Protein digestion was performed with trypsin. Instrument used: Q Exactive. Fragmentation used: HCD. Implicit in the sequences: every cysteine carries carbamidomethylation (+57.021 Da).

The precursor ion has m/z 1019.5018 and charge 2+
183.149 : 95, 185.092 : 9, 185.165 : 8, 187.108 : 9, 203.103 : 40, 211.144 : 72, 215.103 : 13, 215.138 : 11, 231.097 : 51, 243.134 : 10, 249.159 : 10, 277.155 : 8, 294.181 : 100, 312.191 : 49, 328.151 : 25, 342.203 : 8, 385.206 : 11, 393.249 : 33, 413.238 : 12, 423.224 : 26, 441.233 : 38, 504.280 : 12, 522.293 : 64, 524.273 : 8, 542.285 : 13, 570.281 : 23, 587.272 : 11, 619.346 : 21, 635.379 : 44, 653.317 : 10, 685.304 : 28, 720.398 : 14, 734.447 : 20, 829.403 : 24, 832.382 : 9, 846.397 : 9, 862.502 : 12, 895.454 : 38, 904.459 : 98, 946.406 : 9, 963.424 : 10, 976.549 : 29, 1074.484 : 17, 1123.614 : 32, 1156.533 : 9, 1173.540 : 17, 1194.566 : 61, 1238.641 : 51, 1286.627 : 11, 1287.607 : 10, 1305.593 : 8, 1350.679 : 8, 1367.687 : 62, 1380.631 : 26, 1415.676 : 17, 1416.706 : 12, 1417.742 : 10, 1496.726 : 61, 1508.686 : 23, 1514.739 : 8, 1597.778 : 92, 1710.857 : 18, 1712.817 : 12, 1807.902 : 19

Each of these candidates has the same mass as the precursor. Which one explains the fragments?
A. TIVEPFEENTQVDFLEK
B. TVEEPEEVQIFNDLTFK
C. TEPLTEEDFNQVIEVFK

Which one? C, TEPLTEEDFNQVIEVFK.

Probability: 0.99
Labelled peaks:
294.181 → y2
904.459 → y15^2
183.149 → int(PL-CO)
1597.778 → y13
211.144 → int(PL)
522.293 → y4
1367.687 → y11
1496.726 → y12
231.097 → b2
1238.641 → y10
312.191 → int(PLT)
635.379 → y5
203.103 → a2
895.454 → y15-H2O^2
441.233 → b4
393.249 → y3
1123.614 → y9
976.549 → y8
685.304 → int(PLTEED)
423.224 → b4-H2O
328.151 → b3
734.447 → y6
1807.902 → y15
1710.857 → y14
542.285 → b5
504.280 → y4-H2O
862.502 → y7
413.238 → a4
215.138 → int(LT)
243.134 → int(IE)
653.317 → b6-H2O
277.155 → y2-NH3
342.203 → int(VIE)
524.273 → b5-H2O